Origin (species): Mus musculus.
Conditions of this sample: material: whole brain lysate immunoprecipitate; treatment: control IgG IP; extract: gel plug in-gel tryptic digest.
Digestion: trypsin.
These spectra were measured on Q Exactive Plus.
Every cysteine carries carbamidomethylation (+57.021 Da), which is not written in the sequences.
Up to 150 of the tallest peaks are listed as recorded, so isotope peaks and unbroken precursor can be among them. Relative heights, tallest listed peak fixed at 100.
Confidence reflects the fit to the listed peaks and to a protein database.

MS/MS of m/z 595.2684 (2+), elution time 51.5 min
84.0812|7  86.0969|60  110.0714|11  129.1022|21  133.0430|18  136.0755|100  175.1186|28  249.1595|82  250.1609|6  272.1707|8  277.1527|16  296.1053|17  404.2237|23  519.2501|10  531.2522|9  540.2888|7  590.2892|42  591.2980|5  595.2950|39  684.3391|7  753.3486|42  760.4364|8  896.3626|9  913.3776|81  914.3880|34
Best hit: YICYADQTR (99%)
Modified residues: only the fixed ones; Elemental formula: C51H76N14O17S; Monoisotopic mass: 1188.5234 Da; Precursor error: -0.9 ppm; Bond coverage: 6 of 8; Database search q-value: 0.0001; Precursor neutral mass: 1188.522 Da; Order not fixed by the main ion series: Y1-I2, Q7-T8
Fragment assignments: 136.0755 is immonium Y, 249.1595 is a2+, 913.3776 is y7+, 86.0969 is immonium L/I, 753.3486 is y6+, 590.2892 is y5+, 914.3880 is y7+ 13C, 175.1186 is y1+, 404.2237 is y3+, 133.0430 is immonium C(cam), 277.1527 is b2+, 519.2501 is y4+, 896.3626 is b7-H2O+, 250.1609 is a2+ 13C, 591.2980 is y5+ 13C